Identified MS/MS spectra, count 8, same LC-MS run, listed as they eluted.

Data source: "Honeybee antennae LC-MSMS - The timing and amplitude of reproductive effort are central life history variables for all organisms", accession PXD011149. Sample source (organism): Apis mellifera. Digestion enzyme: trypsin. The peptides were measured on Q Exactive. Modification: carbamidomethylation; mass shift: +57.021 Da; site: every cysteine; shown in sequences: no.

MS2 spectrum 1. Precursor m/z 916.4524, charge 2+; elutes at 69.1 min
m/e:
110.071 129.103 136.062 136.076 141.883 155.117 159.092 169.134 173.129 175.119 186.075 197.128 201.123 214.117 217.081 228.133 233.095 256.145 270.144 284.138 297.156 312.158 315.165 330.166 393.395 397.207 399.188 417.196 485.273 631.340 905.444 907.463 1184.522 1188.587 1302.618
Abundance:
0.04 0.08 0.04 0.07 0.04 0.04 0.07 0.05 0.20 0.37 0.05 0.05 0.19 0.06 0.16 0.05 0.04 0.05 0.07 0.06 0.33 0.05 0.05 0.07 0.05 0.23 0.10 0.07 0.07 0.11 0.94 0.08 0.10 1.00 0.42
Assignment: SISELNPWPNYIQDR
Probability correct: 0.90
Bond coverage: 6 of 14
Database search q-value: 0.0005
Matched peaks: y1 +R (175.119), y7 (905.444), y9 +PW (1188.587), y10 +N (1302.618), b2 +SI (201.123), b4 +SE (417.196), b3-18 (270.144), b4-18 (399.188), a2 (173.129), SE internal (217.081), LN internal (228.133), PW-28 internal (256.145), PW internal (284.138), ISE internal (330.166), imm(Y) (136.076), imm(W) (159.092)

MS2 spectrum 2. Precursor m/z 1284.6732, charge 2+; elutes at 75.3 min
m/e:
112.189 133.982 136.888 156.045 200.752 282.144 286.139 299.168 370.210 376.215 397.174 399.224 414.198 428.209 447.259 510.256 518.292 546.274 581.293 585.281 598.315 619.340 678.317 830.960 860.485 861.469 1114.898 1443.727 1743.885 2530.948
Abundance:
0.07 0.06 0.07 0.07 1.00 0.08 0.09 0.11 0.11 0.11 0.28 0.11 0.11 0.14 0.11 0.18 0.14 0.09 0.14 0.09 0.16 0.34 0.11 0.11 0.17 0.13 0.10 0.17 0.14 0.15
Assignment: QAVDIAVQATQNLNNQLQTAATQK
Probability correct: 0.90
Bond coverage: 10 of 23
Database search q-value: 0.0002
Matched peaks: y3 +TQK (376.215), y4 +A (447.259), y5 +A (518.292), y6 +T (619.340), y8 +LQ (860.485), y13 (1443.727), y16 +ATQ (1743.885), b3 +QAV (299.168), b4 +D (414.198), b6 +IA (598.315), b3-17 (282.144), b4-17 (397.174), b5-17 (510.256), b6-17 (581.293), AVD internal (286.139), AVDI internal (399.224)

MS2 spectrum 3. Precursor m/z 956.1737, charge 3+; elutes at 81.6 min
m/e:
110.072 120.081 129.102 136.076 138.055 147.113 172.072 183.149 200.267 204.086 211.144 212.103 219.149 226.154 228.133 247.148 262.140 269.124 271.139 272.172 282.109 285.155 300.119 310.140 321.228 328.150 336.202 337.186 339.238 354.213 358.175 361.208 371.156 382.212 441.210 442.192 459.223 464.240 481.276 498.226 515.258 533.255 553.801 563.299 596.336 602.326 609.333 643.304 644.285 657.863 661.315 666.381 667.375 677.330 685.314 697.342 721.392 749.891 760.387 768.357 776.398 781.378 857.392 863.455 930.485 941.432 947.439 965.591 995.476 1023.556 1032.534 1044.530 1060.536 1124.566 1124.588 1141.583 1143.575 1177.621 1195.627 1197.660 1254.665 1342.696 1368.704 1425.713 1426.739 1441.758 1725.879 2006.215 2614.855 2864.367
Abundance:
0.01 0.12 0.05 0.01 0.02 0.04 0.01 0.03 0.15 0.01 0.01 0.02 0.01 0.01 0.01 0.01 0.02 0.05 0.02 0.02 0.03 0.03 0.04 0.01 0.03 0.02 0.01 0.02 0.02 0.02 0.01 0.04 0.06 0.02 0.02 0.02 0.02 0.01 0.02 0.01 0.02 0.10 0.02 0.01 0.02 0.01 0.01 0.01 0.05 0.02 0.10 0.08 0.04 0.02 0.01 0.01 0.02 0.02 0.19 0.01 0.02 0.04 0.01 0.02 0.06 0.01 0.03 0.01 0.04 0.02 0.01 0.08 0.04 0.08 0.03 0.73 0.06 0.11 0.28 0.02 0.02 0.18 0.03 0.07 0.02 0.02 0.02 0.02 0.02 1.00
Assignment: KPLPTEPPYTAFVGNLPNGIVQGDVDK
Probability correct: 0.99
Bond coverage: 19 of 26
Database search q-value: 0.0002
Matched peaks: y1 +K (147.113), y2 +D (262.140), y3 +V (361.208), y5 +GD (533.255), y6 +Q (661.315), y7 +V (760.387), y9 +GI (930.485), y10 +N (1044.530), y11 +P (1141.583), y12 +L (1254.665), y13 +N (1368.704), y14 +G (1425.713), b2 +KP (226.154), b3 +L (339.238), b6 +PTE (666.381), b9 +PPY (1023.556), b10 +T (1124.588), b11 +A (1195.627), b12 +F (1342.696), b13 +V (1441.758), b13^2+ (721.392), b14^2+ +G (749.891), b16^2+ +NL (863.455), y1-18 (129.102), y6-18 (643.304), y6-17 (644.285), y11-17 (1124.566), y17-17 (1725.879), b3-18 (321.228), b10-18^2+ (553.801), b11-18 (1177.621), GN internal (172.072), PL-28 internal (183.149), PL internal (211.144), PN internal (212.103), NL internal (228.133), PNG internal (269.124), VGN internal (271.139), GNL internal (285.155), PTE-18 internal (310.140), PTE internal (328.150), PPY internal (358.175), PPYT internal (459.223), PNGIV internal (481.276), PNGIVQ internal (609.333), PPYTAF internal (677.330), PTEPPY internal (685.314), imm(F) (120.081), imm(Y) (136.076)

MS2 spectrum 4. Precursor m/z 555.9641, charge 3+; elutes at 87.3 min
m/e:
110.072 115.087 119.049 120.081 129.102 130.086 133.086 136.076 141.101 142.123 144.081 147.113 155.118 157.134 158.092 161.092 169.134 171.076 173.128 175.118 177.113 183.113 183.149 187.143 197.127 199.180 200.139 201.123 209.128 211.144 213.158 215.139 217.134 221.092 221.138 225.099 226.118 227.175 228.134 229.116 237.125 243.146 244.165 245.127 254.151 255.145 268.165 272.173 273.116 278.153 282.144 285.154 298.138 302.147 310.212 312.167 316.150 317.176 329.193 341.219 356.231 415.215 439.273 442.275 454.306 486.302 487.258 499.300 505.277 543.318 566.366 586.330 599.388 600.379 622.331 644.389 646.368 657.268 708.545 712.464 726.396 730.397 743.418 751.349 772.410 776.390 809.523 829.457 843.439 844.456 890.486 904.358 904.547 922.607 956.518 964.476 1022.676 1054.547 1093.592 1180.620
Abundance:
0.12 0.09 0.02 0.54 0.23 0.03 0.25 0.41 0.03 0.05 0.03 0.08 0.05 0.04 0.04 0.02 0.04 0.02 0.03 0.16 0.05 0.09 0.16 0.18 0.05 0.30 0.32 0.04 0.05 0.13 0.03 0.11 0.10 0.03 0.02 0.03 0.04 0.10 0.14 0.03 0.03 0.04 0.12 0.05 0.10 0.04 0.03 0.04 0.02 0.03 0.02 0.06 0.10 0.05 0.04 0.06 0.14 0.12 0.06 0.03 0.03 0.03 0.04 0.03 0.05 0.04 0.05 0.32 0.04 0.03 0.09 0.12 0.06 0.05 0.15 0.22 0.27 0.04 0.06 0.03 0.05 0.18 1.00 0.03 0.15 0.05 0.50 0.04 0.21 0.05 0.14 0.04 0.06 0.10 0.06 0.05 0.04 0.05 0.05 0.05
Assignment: NIIGSGAYFPFGIGPR
Probability correct: 0.99
Bond coverage: 10 of 15
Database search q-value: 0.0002
Matched peaks: y1 +R (175.118), y2 +P (272.173), y3 +G (329.193), y4 +I (442.275), y5 +G (499.300), y6 +F (646.368), y7 +P (743.418), y8 +F (890.486), b2 +NI (228.134), b3 +I (341.219), b8 (776.390), y1-17 (158.092), y2-17 (255.145), y3-17 (312.167), y7-17 (726.396), a2 (200.139), IGP internal (268.165), imm(F) (120.081), imm(Y) (136.076)

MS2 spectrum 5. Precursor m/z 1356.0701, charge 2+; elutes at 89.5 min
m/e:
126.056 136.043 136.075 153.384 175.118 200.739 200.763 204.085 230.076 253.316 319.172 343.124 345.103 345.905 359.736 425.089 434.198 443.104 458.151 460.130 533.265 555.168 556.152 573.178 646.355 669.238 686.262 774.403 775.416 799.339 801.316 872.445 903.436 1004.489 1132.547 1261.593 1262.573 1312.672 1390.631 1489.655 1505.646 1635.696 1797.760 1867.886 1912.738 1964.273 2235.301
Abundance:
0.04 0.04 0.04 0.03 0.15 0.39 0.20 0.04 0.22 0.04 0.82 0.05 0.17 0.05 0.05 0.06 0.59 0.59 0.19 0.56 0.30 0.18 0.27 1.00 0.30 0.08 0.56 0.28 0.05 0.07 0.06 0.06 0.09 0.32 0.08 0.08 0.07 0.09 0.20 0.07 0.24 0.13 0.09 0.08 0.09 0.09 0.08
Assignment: (ac)-ADNDDLLDYEDEEQTEQLVDGSR
Probability correct: 0.99
Bond coverage: 18 of 22
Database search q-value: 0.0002
Matched peaks: y1 +R (175.118), y3 +GS (319.172), y4 +D (434.198), y5 +V (533.265), y6 +L (646.355), y7 +Q (774.403), y8 +E (903.436), y9 +T (1004.489), y10 +Q (1132.547), y11 +E (1261.593), y12 +E (1390.631), y13 +D (1505.646), y15 +YE (1797.760), b3 +(ac)-ADN (343.124), b4 +D (458.151), b5 +D (573.178), b6 +L (686.262), b7 +L (799.339), b5-18 (555.168), b5-17 (556.152), b6-17 (669.238), DN internal (230.076), DND internal (345.103), DNDD internal (460.130), imm(Y) (136.075)

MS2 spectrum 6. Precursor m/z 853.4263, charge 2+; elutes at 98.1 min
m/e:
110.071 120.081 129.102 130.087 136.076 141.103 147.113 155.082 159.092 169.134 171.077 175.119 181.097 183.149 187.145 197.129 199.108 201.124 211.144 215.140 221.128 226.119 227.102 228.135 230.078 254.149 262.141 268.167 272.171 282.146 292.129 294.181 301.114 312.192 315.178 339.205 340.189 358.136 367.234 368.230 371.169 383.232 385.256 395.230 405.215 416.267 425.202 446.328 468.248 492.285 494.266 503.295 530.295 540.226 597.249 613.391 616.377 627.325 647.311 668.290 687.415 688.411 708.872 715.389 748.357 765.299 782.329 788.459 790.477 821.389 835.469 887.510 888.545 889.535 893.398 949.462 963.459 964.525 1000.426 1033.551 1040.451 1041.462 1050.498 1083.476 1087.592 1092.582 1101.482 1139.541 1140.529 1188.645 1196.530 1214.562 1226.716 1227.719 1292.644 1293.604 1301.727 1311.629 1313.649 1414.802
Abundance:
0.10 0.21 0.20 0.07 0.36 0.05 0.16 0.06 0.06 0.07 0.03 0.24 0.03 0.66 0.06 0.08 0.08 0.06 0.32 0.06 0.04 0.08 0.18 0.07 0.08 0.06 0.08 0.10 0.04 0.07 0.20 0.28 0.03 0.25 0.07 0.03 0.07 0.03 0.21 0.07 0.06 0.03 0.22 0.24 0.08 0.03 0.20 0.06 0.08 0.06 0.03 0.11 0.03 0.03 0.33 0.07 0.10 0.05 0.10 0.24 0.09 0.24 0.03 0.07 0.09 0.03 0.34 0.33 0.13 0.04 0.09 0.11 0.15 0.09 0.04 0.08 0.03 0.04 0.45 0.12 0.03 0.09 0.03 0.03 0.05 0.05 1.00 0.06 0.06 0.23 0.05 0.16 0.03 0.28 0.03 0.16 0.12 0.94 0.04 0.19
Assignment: (pyro)-QGLLPLTFANAGDYDK
Probability correct: 0.99
Bond coverage: 12 of 15
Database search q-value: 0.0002
Matched peaks: y1 +K (147.113), y2 +D (262.141), y3 +Y (425.202), y4 +D (540.226), y5 +G (597.249), y6 +A (668.290), y7 +N (782.329), y9 +FA (1000.426), y10 +T (1101.482), y11 +L (1214.562), y12 +P (1311.629), b3 +(pyro)-QGL (282.146), b4 +L (395.230), b5 +P (492.285), y1-18 (129.102), y1-17 (130.087), y7-17 (765.299), y10-18 (1083.476), y12-18 (1293.604), y12-18^2+ (647.311), b7-18 (688.411), b8-18 (835.469), b11-17 (1092.582), a3 (254.149), a4 (367.234), LP-28 internal (183.149), LT-28 internal (187.145), LT-18 internal (197.129), LP internal (211.144), LT internal (215.140), PLT-18 internal (294.181), PLT internal (312.192), NAGD internal (358.136), PLTFA internal (530.295), imm(F) (120.081), imm(Y) (136.076)

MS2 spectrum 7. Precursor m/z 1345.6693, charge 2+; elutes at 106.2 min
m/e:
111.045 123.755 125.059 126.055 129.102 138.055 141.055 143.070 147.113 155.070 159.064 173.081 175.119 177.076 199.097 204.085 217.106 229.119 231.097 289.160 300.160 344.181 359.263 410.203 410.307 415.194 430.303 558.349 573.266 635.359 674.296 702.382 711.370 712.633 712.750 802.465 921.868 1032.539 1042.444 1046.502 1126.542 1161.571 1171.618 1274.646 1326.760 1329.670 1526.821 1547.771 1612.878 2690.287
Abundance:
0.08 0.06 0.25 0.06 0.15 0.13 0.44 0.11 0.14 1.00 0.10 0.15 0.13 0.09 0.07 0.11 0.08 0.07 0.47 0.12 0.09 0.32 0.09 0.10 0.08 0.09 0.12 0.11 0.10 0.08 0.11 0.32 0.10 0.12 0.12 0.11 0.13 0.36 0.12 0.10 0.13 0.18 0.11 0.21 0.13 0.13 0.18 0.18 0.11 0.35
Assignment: TEILDAADNSLCLLESMQQQAVLK
Probability correct: 0.90
Bond coverage: 8 of 23
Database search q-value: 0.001
Matched peaks: y1 +K (147.113), y3 +VL (359.263), y4 +A (430.303), y9 (1032.539), y10 +E (1161.571), y13 +CLL (1547.771), b2 +TE (231.097), b3 +I (344.181), y1-18 (129.102), b11-17 (1126.542)

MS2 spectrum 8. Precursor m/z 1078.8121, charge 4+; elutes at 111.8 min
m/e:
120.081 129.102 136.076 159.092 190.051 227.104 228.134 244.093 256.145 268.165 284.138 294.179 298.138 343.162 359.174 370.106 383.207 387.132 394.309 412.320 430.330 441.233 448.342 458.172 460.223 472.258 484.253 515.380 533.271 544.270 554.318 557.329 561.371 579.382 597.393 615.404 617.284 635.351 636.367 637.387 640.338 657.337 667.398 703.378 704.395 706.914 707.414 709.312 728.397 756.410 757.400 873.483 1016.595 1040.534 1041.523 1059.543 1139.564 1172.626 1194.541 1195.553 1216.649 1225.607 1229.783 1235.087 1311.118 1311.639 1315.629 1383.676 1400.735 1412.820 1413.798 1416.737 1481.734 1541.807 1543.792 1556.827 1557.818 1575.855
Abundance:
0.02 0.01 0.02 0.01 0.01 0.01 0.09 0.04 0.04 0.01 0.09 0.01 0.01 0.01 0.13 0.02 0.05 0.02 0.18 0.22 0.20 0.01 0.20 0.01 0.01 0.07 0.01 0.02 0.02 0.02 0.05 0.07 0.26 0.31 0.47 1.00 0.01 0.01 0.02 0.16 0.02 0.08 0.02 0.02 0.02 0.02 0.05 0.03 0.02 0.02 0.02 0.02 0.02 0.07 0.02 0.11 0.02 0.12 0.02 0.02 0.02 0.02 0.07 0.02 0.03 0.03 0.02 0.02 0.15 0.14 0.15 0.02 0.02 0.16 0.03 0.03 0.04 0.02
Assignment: TPIEIINSGDVQDVPWVTGVTSEEGLYPVAEFIAKPEALK
Probability correct: 0.90
Bond coverage: 10 of 39
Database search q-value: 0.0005
Matched peaks: y5 (557.329), y9 (1016.595), y13 (1412.820), y13^2+ (706.914), y14 +Y (1575.855), y16^2+ +GL (873.483), b4 (441.233), b5 +I (554.318), b6 +I (667.398), b10 (1040.534), b14 (1481.734), y1-18 (129.102), y23-17^2+ (1216.649), b3-18 (294.179), imm(F) (120.081), imm(Y) (136.076), imm(W) (159.092)